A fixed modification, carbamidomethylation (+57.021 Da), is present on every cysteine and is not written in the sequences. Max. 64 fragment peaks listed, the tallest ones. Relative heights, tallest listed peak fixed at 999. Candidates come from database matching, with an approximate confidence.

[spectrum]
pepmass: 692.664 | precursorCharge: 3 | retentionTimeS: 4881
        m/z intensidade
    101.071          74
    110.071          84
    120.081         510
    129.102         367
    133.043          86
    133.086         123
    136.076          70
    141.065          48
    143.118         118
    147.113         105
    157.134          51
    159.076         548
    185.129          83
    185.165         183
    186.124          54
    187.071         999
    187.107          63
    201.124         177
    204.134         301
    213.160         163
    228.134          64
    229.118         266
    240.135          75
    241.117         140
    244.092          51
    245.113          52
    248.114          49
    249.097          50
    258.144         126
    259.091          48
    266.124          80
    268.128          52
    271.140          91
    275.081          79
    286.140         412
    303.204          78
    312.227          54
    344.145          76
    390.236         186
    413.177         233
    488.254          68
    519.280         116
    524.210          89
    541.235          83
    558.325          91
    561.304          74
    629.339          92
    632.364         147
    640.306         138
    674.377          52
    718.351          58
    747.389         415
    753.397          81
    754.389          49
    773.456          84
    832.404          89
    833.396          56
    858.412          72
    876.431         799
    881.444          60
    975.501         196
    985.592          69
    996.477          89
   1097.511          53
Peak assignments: 101.07 [immonium Q], 110.07 [immonium H], 120.08 [immonium F], 133.04 [immonium C(cam)], 259.09 [y2-NH3], 413.18 [y3], 524.21 [y4-NH3], 541.24 [y4], 558.33 [b5], 640.31 [y5], 718.35 [b6], 753.40 [y6], 832.40 [b7], 881.44 [y8], 996.48 [y9], 1097.51 [y10]
Likeliest peptide: KTQTVCNFTDGALVQHQE, probability 0.99
Mods: only the fixed ones | Calculated monoisotopic mass: 2074.9742 Da | Matched intensity: 19% | Backbone bonds with an ion: 10 of 17 | Source protein: Fatty acid-binding protein 5 (FABP5, Q01469)

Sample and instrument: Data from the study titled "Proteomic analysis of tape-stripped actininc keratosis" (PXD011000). This one is from Homo sapiens. Sample details: material: skin stratum corneum (tape strip); clinical group: actinic keratosis lesion. Enzymatic digestion was performed using trypsin. Mass spectrometer Q Exactive, fragmentation HCD.